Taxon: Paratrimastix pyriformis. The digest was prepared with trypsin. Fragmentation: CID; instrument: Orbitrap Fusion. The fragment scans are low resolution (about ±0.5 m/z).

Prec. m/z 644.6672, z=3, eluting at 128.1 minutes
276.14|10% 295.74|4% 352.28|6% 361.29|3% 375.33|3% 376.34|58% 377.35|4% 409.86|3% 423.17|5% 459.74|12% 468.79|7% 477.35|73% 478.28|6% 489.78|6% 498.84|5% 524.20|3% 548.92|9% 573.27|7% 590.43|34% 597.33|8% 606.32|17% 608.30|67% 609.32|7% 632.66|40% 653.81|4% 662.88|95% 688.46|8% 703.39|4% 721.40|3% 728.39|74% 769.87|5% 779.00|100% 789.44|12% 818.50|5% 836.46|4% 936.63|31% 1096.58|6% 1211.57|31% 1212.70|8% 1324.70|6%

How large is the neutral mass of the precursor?
Subtract 1.00728 from the m/z and multiply the result by 3: 1930.980 Da.

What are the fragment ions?
y1 376.34, y2 477.35, y3 608.30, y4 721.40, y4++ 361.29, y5 836.46, y6++ 498.84, b3 573.27, b4 688.46, b5 789.44, b6 936.63, b6++ 468.79, b7 1096.58, b7++ 548.92, b8 1211.57, b8++ 606.32, b9 1324.70, b9++ 662.88, b10++ 728.39, b11++ 779.00, y4-H2O 703.39, y5-H2O 818.50, y6-H2O++ 489.78, b6-H2O++ 459.74, b8-H2O++ 597.33, b9-H2O++ 653.81, b11-H2O++ 769.87, y1 isotope 377.35, y2 isotope 478.28, y3 isotope 609.32, b8 isotope 1212.70

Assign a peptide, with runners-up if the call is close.
1. [TMT6plex]-ETLDTFC[Carbamidomethyl]DIMTK[TMT6plex], 99%

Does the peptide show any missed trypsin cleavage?
Missed sites: 0.

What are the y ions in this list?
y1, y2, y3, y4, y5 and y6.

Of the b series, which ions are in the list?
b3, b4, b5, b6, b7, b8, b9, b10 and b11.